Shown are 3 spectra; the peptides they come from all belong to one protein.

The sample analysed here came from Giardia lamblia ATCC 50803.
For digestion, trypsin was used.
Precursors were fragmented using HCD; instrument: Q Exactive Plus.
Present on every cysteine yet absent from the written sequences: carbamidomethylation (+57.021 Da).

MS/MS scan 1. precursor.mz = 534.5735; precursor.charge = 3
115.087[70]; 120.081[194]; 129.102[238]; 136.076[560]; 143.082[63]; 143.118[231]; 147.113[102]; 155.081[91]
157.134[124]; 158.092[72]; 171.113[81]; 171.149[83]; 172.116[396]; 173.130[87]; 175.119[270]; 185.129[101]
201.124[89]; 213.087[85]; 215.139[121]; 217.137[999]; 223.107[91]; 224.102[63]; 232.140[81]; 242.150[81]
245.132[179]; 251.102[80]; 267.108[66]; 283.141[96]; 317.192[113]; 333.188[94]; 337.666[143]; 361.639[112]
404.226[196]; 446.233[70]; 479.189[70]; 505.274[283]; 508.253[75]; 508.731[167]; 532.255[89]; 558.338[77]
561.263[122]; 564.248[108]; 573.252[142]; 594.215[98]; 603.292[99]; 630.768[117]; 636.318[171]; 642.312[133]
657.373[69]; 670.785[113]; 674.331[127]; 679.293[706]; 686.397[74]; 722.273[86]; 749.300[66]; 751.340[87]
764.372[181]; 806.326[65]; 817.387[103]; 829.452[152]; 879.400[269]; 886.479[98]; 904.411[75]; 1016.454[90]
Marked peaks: 217.137: a2, 679.293: y12++, 505.274: y5, 175.119: y1, 879.400: y8, 404.226: y4, 764.372: y7, 245.132: b2, 636.318: y6, 508.731: y9++, 573.252: y10++, 630.768: y11++, 670.785: y12-NH3++, 564.248: y10-H2O++, 594.215: int PDEHD, 333.188: y3, 1016.454: y9, 722.273: int PDEHDQ, 213.087: int PD, 232.140: y2, 158.092: y1-NH3, 479.189: int PDEH, 267.108: int EH
Candidate peptides:
1) MLPDEHDQMTATGR, probability 0.99

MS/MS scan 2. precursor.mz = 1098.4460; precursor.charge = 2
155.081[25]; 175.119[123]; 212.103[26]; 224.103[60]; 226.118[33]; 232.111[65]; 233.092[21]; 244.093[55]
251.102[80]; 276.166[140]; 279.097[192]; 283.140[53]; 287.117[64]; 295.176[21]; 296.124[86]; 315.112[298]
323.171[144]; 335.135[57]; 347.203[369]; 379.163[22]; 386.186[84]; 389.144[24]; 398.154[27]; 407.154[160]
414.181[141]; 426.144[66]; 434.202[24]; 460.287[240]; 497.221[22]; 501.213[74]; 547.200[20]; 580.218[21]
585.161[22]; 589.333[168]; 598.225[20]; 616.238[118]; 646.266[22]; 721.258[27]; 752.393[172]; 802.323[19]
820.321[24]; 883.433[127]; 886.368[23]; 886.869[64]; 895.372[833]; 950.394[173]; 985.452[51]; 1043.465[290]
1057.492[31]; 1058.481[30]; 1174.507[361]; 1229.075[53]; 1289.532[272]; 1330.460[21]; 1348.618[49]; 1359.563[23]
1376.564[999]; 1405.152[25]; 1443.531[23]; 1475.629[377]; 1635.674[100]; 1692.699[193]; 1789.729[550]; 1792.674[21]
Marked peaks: 1376.564: y11, 895.372: y15++, 1789.729: y15, 1475.629: y12, 347.203: y3, 1174.507: y9, 315.112: int PGC, 1043.465: y8, 1289.532: y10, 460.287: y4, 279.097: b2, 950.394: y16-H2O++, 752.393: y6, 589.333: y5, 407.154: b3, 414.181: int PGCV, 276.166: y2, 883.433: y7, 175.119: y1, 616.238: int PGCVSD, 1635.674: y13, 251.102: a2, 501.213: int PGCVS, 244.093: int DQ, 283.140: int QPG, 226.118: int QP, 721.258: b6, 155.081: int PG, 820.321: b7, 389.144: b3-H2O, 886.368: y15-H2O++, 379.163: a3, 802.323: b7-H2O
Candidate peptides:
1) YDQPGCVSDMCMYEIATR, probability 0.99

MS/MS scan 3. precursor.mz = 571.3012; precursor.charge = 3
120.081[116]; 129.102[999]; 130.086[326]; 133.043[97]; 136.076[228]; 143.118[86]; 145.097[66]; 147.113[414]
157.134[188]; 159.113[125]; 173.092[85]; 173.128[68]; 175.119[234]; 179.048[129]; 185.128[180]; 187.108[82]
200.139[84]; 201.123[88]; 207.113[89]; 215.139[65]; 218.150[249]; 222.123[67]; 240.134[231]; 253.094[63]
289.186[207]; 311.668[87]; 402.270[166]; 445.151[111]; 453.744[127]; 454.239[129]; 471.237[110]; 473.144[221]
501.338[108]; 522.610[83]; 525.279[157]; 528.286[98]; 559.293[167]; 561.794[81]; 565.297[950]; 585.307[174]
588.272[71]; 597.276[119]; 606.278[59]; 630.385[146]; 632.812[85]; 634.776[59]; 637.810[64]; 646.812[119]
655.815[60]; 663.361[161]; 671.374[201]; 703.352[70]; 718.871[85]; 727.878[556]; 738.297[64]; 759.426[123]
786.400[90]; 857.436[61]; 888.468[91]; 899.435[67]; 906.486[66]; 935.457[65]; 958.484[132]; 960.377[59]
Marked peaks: 129.102: y1-H2O, 565.297: precursor-H2O+++, 727.878: y13++, 147.113: y1, 130.086: y1-NH3, 218.150: y2, 240.134: b2-H2O, 289.186: y3, 157.134: int LA-CO, 185.128: int LA, 585.307: y11++, 402.270: y4, 663.361: y12++, 525.279: b4-H2O, 630.385: y6, 759.426: y7, 597.276: b10-H2O++, 646.812: b11-H2O++, 501.338: y5, 528.286: y14+++, 888.468: y8, 201.123: y2-NH3, 311.668: b5-H2O++, 718.871: y13-H2O++, 200.139: y2-H2O, 703.352: b12-H2O++, 145.097: y3++, 935.457: b8-H2O, 655.815: b11++, 606.278: b10++
Candidate peptides:
1) EKERPPSEEEVLAAK, probability 0.99

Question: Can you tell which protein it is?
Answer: Ankyrin repeat protein 1 (GL50803_0017053, A8BNS7, Giardia intestinalis).

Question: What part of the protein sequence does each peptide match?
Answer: YDQPGCVSDMCMYEIATR (77-94), EKERPPSEEEVLAAK (288-302), MLPDEHDQMTATGR (1002-1015).

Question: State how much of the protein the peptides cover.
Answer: The covered part amounts to 47 of 1044 residues (5%).